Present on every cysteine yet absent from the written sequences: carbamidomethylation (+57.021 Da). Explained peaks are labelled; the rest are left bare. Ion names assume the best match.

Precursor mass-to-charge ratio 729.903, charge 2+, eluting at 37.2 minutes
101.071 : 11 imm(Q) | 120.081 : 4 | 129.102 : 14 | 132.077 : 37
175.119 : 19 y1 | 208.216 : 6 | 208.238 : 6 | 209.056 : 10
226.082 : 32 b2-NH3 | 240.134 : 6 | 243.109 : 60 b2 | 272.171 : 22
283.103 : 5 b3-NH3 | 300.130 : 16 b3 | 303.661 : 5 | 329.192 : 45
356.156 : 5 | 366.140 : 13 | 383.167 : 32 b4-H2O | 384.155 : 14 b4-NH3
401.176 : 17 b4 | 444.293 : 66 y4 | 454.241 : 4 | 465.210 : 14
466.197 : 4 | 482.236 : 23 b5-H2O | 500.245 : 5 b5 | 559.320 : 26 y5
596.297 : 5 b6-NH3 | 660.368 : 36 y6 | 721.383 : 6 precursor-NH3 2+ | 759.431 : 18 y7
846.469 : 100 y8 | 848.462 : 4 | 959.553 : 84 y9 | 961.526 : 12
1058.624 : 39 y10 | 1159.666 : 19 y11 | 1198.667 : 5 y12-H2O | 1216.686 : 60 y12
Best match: NQGTVISVTDGIVR (99%)
Share of listed intensity explained: 77% | Precursor neutral mass: 1457.791 Da | Residues whose order the peaks leave open: N1-Q2, G11-V13

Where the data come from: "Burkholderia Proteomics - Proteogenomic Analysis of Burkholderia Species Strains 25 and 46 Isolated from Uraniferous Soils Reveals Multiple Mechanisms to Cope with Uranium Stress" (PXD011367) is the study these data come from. In terms of species, the sample is from Burkholderia sp. H5.7(2011). Conditions of this sample: strain: SRS-46; genome: SAMN08567954; material: cells; treatment: uranyl nitrate; dose: 1000 µM uranium; time: 1 day; medium: 4 M medium with 0.04% yeast extract. Proteolysis was carried out with trypsin. Measurements were performed with Q Exactive as the instrument.